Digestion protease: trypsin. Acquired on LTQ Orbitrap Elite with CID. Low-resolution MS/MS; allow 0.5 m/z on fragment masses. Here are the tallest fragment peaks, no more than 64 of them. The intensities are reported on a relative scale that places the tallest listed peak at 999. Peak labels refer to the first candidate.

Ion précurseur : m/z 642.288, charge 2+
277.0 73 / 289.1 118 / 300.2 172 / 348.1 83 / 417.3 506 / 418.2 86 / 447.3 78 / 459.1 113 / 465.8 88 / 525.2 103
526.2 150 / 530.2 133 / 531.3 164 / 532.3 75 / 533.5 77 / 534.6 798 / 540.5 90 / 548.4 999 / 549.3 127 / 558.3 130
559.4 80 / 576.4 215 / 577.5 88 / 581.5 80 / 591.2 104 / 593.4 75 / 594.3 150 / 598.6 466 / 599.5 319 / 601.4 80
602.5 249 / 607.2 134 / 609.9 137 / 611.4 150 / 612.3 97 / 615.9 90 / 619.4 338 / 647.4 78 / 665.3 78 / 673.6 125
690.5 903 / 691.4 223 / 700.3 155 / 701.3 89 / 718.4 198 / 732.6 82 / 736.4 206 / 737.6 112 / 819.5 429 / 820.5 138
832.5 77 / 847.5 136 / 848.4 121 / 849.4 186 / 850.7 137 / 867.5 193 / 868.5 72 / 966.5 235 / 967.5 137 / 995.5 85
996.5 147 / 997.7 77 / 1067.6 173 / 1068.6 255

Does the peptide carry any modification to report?
None to report.

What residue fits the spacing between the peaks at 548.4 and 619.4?
They sit 71.0 apart, and that matches alanine (A) (residue mass 71.0).

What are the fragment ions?
y3 417.3 | y4 548.4 | y5 619.4 | y6 690.5 | y7 819.5 | y8 966.5 | b5 594.3 | b6 665.3 | b7 736.4 | b8 867.5 | b9 995.5 | y4-NH3 531.3 | y5-H2O 601.4 | b3-H2O 300.2 | b4-H2O 447.3 | b5-H2O 576.4 | b6-H2O 647.4 | b7-H2O 718.4 | b8-H2O 849.4 | y3 13C 418.2 | y4-NH3 13C 532.3 | y4 13C 549.3 | b5-H2O 13C 577.5 | y6 13C 691.4 | b7 13C 737.6 | y7 13C 820.5 | b8 13C 868.5 | y8 13C 967.5

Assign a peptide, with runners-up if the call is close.
STEFEAAMQNR
Match confidence: very high, 99%
Also possible: none